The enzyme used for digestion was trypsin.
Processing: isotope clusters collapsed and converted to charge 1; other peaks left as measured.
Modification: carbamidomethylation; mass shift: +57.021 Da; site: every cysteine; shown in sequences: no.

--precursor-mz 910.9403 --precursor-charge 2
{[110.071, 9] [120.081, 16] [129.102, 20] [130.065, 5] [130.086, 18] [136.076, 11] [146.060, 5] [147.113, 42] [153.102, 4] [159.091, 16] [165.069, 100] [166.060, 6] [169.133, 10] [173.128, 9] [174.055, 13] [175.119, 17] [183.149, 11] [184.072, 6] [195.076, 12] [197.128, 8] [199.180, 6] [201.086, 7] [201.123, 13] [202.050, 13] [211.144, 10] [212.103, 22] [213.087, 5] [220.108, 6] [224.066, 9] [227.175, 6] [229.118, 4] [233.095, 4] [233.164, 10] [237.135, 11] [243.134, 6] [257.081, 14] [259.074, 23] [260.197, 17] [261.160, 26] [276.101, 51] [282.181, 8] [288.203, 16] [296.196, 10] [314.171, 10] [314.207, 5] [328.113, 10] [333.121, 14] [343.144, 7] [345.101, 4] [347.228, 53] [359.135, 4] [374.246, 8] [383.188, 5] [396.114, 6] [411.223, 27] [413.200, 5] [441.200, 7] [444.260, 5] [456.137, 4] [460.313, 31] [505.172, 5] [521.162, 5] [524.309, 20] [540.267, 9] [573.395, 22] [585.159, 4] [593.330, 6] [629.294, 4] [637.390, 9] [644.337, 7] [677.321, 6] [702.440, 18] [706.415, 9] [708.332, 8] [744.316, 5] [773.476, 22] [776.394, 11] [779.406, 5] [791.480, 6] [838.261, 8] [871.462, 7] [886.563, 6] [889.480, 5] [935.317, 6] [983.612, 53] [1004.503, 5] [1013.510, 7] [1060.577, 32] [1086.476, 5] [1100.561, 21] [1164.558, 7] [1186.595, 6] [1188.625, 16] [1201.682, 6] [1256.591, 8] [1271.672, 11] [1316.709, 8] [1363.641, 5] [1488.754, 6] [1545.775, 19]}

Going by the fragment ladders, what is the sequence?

Precursor at m/z 910.9403 and 2+, hence neutral mass 1819.866 Da.

y ladder, starting at 19.018 for water plus a proton, read from the C-terminus:
y1 147.113: +128.095 = K
y2 260.197: +113.084 = L/I
y3 347.228: +87.031 = S
y4 460.313: +113.085 = L/I
y5 573.395: +113.082 = L/I
y6 702.440: +129.045 = E
y7 773.476: +71.036 = A
y8 886.563: +113.087 = L/I
y9 983.612: +97.049 = P
y? 1201.682: +218.070 = possibly A + M(+15.99), or M + S
y? 1316.709: +115.027 = D
y? 1488.754: +172.045 = possibly D + G
y? 1545.775: +57.021 = G
Subtracting the last y ion from MH+: 275.10 = possibly M(+15.99) + Q

Take a proton (1.007) as the start and read the b series from the N-terminus:
b2 276.101: +275.094 = possibly M(+15.99) + Q
b3 333.121: +57.020 = G
b5 505.172: +172.051 = possibly D + G
b? 838.261: +333.089 = an unresolved gap
b? 935.317: +97.056 = P

Putting the steps together: {275.094}G{172.051}D{218.070}PLAELLSLK. This is not a full sequence. I and L are not distinguished.

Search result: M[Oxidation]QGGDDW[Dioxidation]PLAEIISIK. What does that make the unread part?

275.094 = M[Oxidation]Q (calculated 275.094)
172.051 = GD (calculated 172.048)
218.070 = W[Dioxidation] (calculated 218.069)
The peptide's calculated mass is 1819.866 Da.

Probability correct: 0.90
Annotation: 147.113 y1, 260.197 y2, 347.228 y3, 460.313 y4, 573.395 y5, 702.440 y6, 773.476 y7, 886.563 y8, 983.612 y9, 1201.682 y10, 1316.709 y11, 1488.754 y13, 1545.775 y14, 276.101 b2, 333.121 b3, 505.172 b5, 838.261 b7, 935.317 b8, 129.102 y1-H2O, 130.086 y1-NH3, 212.103 b2-CH4SO, 259.074 b2-NH3, 282.181 PLA internal, 296.196 IIS-H2O internal, 314.171 LAE internal, 314.207 IIS internal, 345.101 GGDD internal, 411.223 PLAE internal, 524.309 PLAEI internal, 637.390 PLAEII internal, 159.091 imm W